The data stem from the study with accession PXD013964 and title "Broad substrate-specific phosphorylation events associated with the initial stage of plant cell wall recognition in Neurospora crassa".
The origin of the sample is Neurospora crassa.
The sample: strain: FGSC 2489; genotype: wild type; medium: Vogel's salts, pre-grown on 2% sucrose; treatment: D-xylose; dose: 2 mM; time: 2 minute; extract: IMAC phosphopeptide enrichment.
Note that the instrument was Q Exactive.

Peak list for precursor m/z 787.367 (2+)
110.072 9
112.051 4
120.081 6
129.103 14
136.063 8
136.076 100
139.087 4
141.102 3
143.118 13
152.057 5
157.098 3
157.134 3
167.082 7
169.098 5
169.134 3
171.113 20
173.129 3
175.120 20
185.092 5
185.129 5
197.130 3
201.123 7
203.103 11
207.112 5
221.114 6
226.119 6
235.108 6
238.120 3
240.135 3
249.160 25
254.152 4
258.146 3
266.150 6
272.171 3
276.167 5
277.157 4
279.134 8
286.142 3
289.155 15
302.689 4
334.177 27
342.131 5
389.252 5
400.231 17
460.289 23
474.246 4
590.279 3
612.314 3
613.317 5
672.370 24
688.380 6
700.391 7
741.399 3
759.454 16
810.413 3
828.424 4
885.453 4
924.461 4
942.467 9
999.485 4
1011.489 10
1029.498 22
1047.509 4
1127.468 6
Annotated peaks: {"175.120": "y1 +R", "276.167": "y2 +T", "389.252": "y3 +L", "460.289": "y4 +A", "672.370": "y6 +PD", "1127.468": "y11", "171.113": "b2 +VA", "334.177": "b3 +Y", "828.424": "y8-H3PO4", "942.467": "y10-H3PO4", "1029.498": "y11-H3PO4", "143.118": "a2", "157.134": "int. AL-CO", "173.129": "int. IS-CO", "185.129": "int. AL", "201.123": "int. IS", "207.112": "int. AY-CO", "235.108": "int. AY", "240.135": "int. ISG-H2O", "249.160": "int. YI-CO", "258.146": "int. ISG", "277.157": "int. YI", "136.076": "imm Y"}
Putative peptide: VAYISGGSS(ph)PDALTR (fairly confident, 90%); VAYISGGS(ph)SPDALTR (doubtful, 10%)
These differ only in where the modification sits.
Explained intensity: 58%
Bonds covered: 8 of 14
Stretches of unproven order: V1-A2, S5-S9, P10-D11